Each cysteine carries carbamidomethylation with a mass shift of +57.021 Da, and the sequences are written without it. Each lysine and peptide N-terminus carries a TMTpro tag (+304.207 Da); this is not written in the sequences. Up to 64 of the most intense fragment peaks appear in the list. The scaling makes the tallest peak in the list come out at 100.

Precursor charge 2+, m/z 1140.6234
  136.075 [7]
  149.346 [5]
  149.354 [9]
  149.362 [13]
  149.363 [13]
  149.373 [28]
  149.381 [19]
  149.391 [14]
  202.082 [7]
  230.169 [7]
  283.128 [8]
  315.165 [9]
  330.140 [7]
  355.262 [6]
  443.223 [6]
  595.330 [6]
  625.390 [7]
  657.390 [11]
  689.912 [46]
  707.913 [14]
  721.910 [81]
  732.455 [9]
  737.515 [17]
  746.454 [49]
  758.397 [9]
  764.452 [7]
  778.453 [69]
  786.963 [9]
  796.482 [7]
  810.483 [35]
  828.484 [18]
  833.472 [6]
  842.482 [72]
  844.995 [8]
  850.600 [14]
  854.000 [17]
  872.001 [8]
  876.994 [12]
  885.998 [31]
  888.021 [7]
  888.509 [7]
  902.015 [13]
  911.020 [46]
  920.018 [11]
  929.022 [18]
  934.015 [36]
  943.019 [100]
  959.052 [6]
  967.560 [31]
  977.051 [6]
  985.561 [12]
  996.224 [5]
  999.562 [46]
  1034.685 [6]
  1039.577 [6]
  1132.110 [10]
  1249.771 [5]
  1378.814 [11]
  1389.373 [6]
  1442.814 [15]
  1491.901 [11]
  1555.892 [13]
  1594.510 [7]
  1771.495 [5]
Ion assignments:
136.075  immonium Y
202.082  int(SN)
283.128  y2+
315.165  int(SNI)
330.140  int(QSN)
443.223  int(IQSN)
721.910  b7++
737.515  b1+
778.453  b8++
833.472  b9-H2O++
842.482  b9++
850.600  b2+
876.994  b10-H2O++
885.998  b10++
934.015  b11-H2O++
943.019  b11++
999.562  b12++
1034.685  b4-CH4SO+
1132.110  precursor-NH3++
1249.771  b6-CH4SO+
1378.814  b7-CH4SO+
1442.814  b7+
1491.901  b8-CH4SO+
1555.892  b8+
Rank 1: KLM[+15.9949]TTNEIQSNIYT
ID confidence: 99%
PTMs: oxidation on M3
Elemental formula: C87[13C]14H168N20[15N]4O32S
Monoisotopic mass: 2279.2328 Da
Precursor error: -0.3 ppm
Backbone bonds with an ion: 8 of 13
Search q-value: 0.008
Neutral mass: 2279.232 Da
Order taken from the database: M3-E7, Y13-T14

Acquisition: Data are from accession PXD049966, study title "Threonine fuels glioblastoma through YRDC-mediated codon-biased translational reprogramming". The biological source of the sample is Homo sapiens. The study asks how threonine and the tRNA t6A-modifying enzyme YRDC support elevated translation in glioblastoma stem cells. Proteomes of patient-derived glioblastoma stem cells grown in control or threonine-altered medium were compared using multiplexed TMTpro labelling. Recorded for this sample: strain: GSC456; material: glioblastoma stem cells; health: glioblastoma; fraction: 04. The digestion used trypsin. Instrument: Orbitrap Fusion Lumos, HCD.